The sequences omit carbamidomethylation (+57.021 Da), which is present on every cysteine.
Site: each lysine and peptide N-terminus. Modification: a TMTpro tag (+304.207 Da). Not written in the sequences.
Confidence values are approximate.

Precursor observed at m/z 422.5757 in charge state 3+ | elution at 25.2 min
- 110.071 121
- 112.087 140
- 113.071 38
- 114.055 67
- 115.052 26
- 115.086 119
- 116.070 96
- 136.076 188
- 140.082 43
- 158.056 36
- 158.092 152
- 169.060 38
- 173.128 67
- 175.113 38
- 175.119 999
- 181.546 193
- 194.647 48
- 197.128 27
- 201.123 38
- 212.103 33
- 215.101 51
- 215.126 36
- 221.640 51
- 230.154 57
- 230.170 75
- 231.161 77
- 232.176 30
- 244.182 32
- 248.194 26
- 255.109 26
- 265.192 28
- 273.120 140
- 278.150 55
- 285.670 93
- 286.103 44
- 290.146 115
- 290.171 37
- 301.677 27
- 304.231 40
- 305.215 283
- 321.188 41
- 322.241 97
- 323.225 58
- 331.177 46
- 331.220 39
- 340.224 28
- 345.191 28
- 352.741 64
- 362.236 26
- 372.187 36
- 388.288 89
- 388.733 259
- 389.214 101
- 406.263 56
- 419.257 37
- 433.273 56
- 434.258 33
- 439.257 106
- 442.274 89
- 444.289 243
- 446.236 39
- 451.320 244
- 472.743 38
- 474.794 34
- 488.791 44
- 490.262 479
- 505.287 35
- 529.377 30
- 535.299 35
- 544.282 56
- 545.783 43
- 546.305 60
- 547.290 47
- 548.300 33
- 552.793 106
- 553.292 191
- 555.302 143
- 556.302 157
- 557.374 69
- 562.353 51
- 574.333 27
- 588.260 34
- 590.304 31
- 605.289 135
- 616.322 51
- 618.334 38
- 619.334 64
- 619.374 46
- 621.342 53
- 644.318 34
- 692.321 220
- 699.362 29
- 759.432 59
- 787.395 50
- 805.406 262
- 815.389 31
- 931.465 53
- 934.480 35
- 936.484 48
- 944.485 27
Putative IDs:
  RLSDTVDR (99%)
PTMs: only the fixed ones
Formula: C46[13C]7H93N15[15N]2O18
Calculated monoisotopic mass: 1264.7060 Da
Precursor mass error: -0.6 ppm
Matched intensity: 45%
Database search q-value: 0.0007
Observed mass: 1264.705 Da
Annotation:
112.087	imm(R-NH3)
158.092	y1-NH3
175.119	y1
231.161	b1++
273.120	y2-NH3
290.146	y2
305.215	whole tag
331.220	b3++
372.187	y3-NH3
388.733	b4++
389.214	y3
439.257	b5++
488.791	b6++
490.262	y4
546.305	b7++
557.374	b2-NH3
588.260	y5-NH3
605.289	y5
692.321	y6
759.432	b4-NH3
787.395	y7-H2O
805.406	y7

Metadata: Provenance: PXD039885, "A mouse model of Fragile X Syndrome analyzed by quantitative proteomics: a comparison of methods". The material is from Mus musculus. Recorded for this sample: material: cerebellum; tmt mix: wild type and Fmr1 knockout. The peptides come from proteins digested with trypsin. Instrument used: Orbitrap Eclipse. Fragmentation used: HCD.